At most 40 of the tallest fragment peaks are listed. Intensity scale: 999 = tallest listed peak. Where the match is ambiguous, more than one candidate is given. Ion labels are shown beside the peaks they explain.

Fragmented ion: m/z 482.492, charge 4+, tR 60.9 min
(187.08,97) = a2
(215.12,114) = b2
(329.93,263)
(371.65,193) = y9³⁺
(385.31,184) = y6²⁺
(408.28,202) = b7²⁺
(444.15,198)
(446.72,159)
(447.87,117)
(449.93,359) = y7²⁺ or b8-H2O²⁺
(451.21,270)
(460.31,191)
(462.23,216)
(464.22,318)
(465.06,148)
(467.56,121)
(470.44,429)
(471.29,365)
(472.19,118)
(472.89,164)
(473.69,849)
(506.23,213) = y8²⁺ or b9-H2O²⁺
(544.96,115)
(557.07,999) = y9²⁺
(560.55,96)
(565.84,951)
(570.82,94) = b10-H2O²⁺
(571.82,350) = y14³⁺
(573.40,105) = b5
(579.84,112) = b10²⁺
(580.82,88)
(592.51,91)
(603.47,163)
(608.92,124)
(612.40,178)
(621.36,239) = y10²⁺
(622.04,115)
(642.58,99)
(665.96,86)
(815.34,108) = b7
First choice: TLKDDLETIEGM(+15.99)KFDR, probability 99%
Elemental formula: C82H135N21O30S; Explained intensity: 36%; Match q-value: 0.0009; Residues the ladder does not order: T1-L2, K3-D5, T8-E10, G11-R16

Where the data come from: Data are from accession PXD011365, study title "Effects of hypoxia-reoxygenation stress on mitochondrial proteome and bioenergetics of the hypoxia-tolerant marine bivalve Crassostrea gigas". Sample: Magallana gigas. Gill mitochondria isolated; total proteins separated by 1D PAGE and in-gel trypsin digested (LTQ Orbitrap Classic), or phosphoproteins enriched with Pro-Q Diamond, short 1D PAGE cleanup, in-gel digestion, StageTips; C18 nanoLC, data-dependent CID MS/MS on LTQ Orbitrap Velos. The sample: material: gill mitochondria. Protease used: trypsin. Note that fragmentation was by CID. Expect fragment mass errors of up to 0.5 m/z.